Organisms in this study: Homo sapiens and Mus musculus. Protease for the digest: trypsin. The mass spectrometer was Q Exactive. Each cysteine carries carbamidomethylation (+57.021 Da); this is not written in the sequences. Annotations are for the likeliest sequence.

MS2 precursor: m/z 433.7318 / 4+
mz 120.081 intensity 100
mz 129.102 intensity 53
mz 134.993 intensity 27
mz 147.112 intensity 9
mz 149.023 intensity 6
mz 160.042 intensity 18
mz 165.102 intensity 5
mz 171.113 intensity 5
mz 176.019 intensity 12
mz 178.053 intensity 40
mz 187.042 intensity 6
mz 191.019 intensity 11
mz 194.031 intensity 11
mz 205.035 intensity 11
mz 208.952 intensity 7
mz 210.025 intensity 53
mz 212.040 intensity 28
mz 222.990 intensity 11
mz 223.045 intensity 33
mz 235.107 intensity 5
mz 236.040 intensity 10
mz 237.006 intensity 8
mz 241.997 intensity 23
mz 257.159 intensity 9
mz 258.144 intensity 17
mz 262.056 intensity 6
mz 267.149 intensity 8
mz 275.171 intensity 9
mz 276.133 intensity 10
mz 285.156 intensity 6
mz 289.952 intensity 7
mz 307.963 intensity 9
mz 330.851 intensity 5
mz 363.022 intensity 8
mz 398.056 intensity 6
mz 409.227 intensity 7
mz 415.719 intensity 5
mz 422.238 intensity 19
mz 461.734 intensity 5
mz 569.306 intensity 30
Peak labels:
120.081	imm F
129.102	y1-H2O+
147.112	y1+
257.159	y2-H2O+
258.144	y2-NH3+
275.171	y2+
285.156	y4++
415.719	b9++
422.238	y3+
569.306	y4+
Match: AAKGSATKDFSVFFQK, 0.90
Elemental formula: C80H122N20O23
Explained intensity: 39%
Cleavages seen: 5 of 15
From protein: Mitochondrial proton/calcium exchanger protein (LETM1, O95202)
Location: 277-292